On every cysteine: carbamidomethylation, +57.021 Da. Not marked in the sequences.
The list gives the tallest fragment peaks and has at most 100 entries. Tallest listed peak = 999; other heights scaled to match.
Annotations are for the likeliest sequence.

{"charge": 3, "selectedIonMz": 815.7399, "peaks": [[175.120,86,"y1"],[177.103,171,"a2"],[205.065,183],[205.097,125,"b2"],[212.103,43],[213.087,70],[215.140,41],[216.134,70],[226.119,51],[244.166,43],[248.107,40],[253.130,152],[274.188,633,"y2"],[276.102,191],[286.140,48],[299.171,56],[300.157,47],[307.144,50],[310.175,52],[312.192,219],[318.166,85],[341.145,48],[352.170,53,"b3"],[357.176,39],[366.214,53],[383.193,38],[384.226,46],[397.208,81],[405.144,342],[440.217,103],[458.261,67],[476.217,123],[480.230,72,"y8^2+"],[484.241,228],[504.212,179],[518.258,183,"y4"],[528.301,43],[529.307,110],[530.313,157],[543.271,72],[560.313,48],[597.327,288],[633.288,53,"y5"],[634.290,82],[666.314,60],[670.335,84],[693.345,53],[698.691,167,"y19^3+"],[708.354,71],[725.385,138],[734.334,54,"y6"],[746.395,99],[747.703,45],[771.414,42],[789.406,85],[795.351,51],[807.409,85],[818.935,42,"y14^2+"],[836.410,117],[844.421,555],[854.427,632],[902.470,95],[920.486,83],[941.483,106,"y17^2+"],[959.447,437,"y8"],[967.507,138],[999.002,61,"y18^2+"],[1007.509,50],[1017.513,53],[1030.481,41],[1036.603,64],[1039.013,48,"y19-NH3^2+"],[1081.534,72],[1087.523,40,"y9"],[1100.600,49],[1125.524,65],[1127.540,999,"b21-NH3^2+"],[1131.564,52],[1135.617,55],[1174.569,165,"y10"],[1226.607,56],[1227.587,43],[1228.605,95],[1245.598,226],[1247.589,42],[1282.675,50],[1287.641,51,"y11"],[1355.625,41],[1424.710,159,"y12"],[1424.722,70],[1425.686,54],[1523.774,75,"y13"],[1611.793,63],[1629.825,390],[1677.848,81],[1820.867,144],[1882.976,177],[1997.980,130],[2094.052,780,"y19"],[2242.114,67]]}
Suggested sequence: GFFPDSGTLVHLSKPQTN[Deamidated]EDVR
ID confidence: 0.99
Elemental formula: C108H165N29O36; Precursor error: +0.3 ppm; Backbone bonds with an ion: 16 of 21; Source protein: Uncharacterized protein (SMACR_01282, A0A8S8ZXI4); Protein positions: 402-423; Taxon: Sordaria macrospora; Residues whose order the peaks leave open: G1-F2, S6-T8, P15-Q16, E19-D20

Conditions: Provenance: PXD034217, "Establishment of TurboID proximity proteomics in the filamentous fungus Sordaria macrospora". The specimen is from Sordaria macrospora. Sample conditions: material: mycelium; medium: Sordaria Westergaard's medium with 50 nM biotin and 40 mg/L arginine; time: 4 days growth; treatment: biotin boost 10 µM, 30 min; extract: biotin affinity purification (Strep-Tactin). The peptides result from digestion with trypsin. The spectra were recorded on Q Exactive HF. Fragment peaks have been charge-reduced to 1+ wherever their charge could be determined.